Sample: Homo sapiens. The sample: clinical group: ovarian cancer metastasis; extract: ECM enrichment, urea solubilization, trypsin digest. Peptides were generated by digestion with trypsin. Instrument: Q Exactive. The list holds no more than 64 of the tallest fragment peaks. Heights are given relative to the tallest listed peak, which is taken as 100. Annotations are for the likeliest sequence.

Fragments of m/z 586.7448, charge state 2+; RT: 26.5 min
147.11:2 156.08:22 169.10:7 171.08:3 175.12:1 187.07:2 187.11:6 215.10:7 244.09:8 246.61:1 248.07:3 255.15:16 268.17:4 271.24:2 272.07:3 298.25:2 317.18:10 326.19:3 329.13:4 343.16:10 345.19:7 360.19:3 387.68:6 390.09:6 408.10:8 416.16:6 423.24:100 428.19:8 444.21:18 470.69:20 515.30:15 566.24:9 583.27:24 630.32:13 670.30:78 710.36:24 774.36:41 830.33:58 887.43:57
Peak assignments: y1 +H 156.08, y2 +V 255.15, y3 +A 326.19, y4 +P 423.24, y5 +C[Carbamidomethyl] 583.27, y6 +S 670.30, y7 +C[Carbamidomethyl] 830.33, b2 +VD 215.10, b3 +Q 343.16, y8-H2O^2 470.69, a2 187.11, int PA 169.10, int DQ 244.09, int C[Carbamidomethyl]S 248.07, int PAV 268.17, int C[Carbamidomethyl]PA 329.13, int C[Carbamidomethyl]SC[Carbamidomethyl]-H2O 390.09, int C[Carbamidomethyl]SC[Carbamidomethyl] 408.10, int SC[Carbamidomethyl]PA 416.16
Top candidate: VDQC[Carbamidomethyl]SC[Carbamidomethyl]PAVH
Conf.: very high
Mass error: +0.0 ppm
Backbone bonds with an ion: 8 of 9
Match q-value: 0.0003
Protein: Somatomedin-B and thrombospondin type-1 domain-containing protein (SBSPON, Q8IVN8)
Measured neutral mass: 1171.475 Da
Order taken from the database: V1-D2